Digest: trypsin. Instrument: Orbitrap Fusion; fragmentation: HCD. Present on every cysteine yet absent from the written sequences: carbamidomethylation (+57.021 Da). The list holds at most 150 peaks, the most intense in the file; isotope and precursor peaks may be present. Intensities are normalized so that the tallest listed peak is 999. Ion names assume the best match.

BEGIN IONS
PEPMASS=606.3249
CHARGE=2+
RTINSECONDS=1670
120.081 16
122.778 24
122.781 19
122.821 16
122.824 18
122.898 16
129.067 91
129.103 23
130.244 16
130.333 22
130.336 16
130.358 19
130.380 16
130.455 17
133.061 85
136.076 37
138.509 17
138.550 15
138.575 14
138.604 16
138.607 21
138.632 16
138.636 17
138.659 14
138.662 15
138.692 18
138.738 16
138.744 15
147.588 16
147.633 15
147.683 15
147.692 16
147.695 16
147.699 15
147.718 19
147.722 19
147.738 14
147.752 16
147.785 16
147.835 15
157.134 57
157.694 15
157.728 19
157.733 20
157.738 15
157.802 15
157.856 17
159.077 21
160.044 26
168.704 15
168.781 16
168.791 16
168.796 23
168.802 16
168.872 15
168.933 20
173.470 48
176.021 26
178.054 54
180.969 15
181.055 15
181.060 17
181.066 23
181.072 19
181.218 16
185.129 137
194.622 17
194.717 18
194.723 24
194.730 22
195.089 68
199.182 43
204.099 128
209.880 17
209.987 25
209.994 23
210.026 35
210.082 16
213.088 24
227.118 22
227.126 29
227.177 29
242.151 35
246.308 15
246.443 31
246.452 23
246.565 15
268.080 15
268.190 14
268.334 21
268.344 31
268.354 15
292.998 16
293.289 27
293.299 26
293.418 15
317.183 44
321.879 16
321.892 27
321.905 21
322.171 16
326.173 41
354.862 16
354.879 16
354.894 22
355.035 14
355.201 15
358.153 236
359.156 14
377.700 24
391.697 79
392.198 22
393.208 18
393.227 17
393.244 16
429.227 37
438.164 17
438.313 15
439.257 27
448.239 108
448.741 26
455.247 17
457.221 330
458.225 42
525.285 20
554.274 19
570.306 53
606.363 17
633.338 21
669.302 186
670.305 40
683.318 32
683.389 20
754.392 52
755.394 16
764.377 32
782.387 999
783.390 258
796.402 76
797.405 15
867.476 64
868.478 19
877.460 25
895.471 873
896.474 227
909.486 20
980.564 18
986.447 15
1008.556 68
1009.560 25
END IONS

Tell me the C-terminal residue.
Glycine, i.e. G.

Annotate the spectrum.
133.06 (y2+); 204.10 (y3+); 317.18 (y4+); 195.09 (b2+); 358.15 (b3+); 457.22 (b4+); 554.27 (b5+); 669.30 (b6+); 782.39 (b7+); 391.70 (b7++); 895.47 (b8+); 448.24 (b8++); 1008.56 (b9+); 764.38 (b7-H2O+); 877.46 (b8-H2O+); 429.23 (a4+); 754.39 (a7+); 867.48 (a8+); 980.56 (a9+); 129.07 (int. AG); 157.13 (int. LA-CO); 185.13 (int. LA); 199.18 (int. II-CO); 213.09 (int. PD); 227.18 (int. II); 242.15 (int. LAG); 326.17 (int. PDI); 439.26 (int. PDII); 136.08 (imm(Y)); 359.16 (b3+ iso1); 392.20 (b7++ iso1); 448.74 (b8++ iso1); 458.23 (b4+ iso1); 670.31 (b6+ iso1); 755.39 (a7+ iso1); 783.39 (b7+ iso1); 868.48 (a8+ iso1); 896.47 (b8+ iso1); 1009.56 (b9+ iso1)

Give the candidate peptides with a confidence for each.
GHYVPDIILAGG
How sure: very strong, 99%
Also possible: none

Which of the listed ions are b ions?
b2, b3, b4, b5, b6, b7, b8 and b9.